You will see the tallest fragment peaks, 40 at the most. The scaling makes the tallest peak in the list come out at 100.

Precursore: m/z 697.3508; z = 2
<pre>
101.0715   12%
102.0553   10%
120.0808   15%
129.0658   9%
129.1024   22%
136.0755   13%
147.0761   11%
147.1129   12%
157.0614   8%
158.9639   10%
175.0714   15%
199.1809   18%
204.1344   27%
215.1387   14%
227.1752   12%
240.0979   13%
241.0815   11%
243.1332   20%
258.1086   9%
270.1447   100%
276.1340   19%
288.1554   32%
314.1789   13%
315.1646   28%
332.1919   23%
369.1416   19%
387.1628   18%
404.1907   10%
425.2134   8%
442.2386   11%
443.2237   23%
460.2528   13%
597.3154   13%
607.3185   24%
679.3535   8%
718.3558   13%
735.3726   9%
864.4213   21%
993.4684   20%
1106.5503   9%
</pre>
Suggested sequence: SSLLEEQFQQGK - 0.99
Explained intensity: 82%
Bonds covered: 10 of 11
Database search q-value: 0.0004
Neutral mass: 1392.687 Da
Order not shown by the fragments: none
Fragment ions: Imm-Q (101.0715) | Imm-E (102.0553) | Imm-F (120.0808) | y(1)-H2O (129.1024) | a(2) (147.0761) | y(1) (147.1129) | b(2)-H2O (157.0614) | b(2) (175.0714) | internal LL-CO (199.1809) | y(2) (204.1344) | internal LE-CO (215.1387) | internal LL (227.1752) | internal EQ-H2O (240.0979) | internal LE (243.1332) | internal EQ (258.1086) | b(3)-H2O (270.1447) | internal QF (276.1340) | b(3) (288.1554) | y(3)-NH3 (315.1646) | y(3) (332.1919) | internal QFQ (404.1907) | y(4)-H2O (442.2386) | y(4)-NH3 (443.2237) | y(4) (460.2528) | y(5) (607.3185) | y(6)-NH3 (718.3558) | y(6) (735.3726) | y(7) (864.4213) | y(8) (993.4684) | y(9) (1106.5503)

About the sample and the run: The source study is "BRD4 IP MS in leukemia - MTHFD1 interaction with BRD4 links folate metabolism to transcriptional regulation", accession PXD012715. The sample was sourced from Homo sapiens. Experimental condition: material: nuclear extract of leukemia cells; treatment: anti-BRD4 pull-down; extract: BRD4 immunopurification, on-bead digest. Enzymatic digestion was performed using trypsin. Spectra were recorded on Q Exactive using HCD fragmentation.